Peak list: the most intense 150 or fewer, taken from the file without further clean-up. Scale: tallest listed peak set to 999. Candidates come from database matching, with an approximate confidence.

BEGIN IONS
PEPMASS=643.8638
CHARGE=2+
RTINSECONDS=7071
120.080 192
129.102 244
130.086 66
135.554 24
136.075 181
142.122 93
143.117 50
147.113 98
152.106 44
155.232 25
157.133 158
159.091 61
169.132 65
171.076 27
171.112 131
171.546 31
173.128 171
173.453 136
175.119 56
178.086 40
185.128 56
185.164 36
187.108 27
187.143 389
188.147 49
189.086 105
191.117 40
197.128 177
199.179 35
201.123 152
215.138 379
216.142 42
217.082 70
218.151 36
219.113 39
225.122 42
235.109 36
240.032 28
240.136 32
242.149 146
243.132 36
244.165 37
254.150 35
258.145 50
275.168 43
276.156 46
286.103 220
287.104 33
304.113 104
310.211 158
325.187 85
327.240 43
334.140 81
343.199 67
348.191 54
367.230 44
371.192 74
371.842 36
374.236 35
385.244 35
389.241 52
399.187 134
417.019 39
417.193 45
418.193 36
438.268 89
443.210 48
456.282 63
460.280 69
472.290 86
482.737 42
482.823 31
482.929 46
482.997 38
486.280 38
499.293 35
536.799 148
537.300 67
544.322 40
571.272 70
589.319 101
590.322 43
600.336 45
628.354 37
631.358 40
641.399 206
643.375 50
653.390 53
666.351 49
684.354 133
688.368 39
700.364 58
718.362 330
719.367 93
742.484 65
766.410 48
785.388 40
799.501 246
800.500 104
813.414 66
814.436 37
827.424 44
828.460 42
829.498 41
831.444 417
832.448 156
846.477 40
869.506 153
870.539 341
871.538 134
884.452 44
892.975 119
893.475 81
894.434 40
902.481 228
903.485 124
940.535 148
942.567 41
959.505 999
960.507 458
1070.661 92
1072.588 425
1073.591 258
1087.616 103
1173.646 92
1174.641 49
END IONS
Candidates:
1) LTIGAIEEAIEK (secure)
Modifications: none; Formula: C57H99N13O20; Calculated monoisotopic mass: 1285.7129 Da; Share of listed intensity explained: 53%; Backbone bonds with an ion: 11 of 11; Protein: Cobalt chelatase (CbiK) (cbiK, C0DC39); Protein positions: 57-68; Order not fixed by the main ion series: none
Ion assignments: 147.113 is y1, 276.156 is y2, 389.241 is y3, 460.280 is y4, 589.319 is y5, 718.362 is y6, 831.444 is y7, 902.481 is y8, 959.505 is y9, 1072.588 is y10, 536.799 is y10++, 1173.646 is y11, 215.138 is b2, 385.244 is b4, 456.282 is b5, 129.102 is y1-H2O, 130.086 is y1-NH3, 258.145 is y2-H2O, 197.128 is b2-H2O, 310.211 is b3-H2O, 367.230 is b4-H2O, 438.268 is b5-H2O, 187.143 is a2, 143.117 is int(IG-CO), 157.133 is int(AI-CO), 171.112 is int(IG), 185.128 is int(AI), 225.122 is int(IE-H2O), 242.149 is int(IGA), 243.132 is int(IE), 343.199 is int(TIGA), 371.192 is int(GAIE), 188.147 is a2 isotope, 216.142 is b2 isotope, 537.300 is y10++ isotope, 590.322 is y5 isotope, 719.367 is y6 isotope, 832.448 is y7 isotope, 903.485 is y8 isotope, 960.507 is y9 isotope, 1073.591 is y10 isotope, 1174.641 is y11 isotope

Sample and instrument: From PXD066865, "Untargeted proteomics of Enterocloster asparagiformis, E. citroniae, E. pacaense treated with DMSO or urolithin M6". Experimental condition: material: cell lysate; treatment: vehicle (DMSO); time: 4 h. Peptides were produced with trypsin as the protease. For these measurements the instrument was Orbitrap Fusion.